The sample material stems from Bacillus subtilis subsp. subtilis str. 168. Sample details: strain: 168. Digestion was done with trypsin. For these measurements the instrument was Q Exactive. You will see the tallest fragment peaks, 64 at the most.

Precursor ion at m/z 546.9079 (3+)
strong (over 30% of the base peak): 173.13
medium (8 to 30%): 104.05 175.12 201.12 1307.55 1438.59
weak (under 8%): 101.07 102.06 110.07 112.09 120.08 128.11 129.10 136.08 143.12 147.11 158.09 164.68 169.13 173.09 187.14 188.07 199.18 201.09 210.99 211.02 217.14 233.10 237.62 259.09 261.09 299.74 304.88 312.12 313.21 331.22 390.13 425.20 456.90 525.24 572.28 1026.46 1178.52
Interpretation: SLMEEAEMEEERR (99%)
Chemical formula: C64H107N19O27S2
Mass error: -0.4 ppm
Source protein: ATP-dependent DNA helicase PcrA (pcrA, O34580)
Protein positions: 591-603
Species: Bacillus subtilis
Precursor neutral mass: 1637.702 Da
Residues whose order the peaks leave open: S1-L2, A6-E7, M8-E11
Fragment assignments: imm. E 102.06; imm. M 104.05; imm. R-NH3 112.09; y1-NH3 158.09; EA-CO internal 173.09; a2 173.13; y1 175.12; EA internal 201.09; b2 201.12; ME-CO internal 233.10; EE internal 259.09; ME internal 261.09; y2 331.22; MEE internal 390.13; y6^2 425.20; y8^2 525.24; y4-NH3 572.28; y9 1178.52; y10 1307.55; y11 1438.59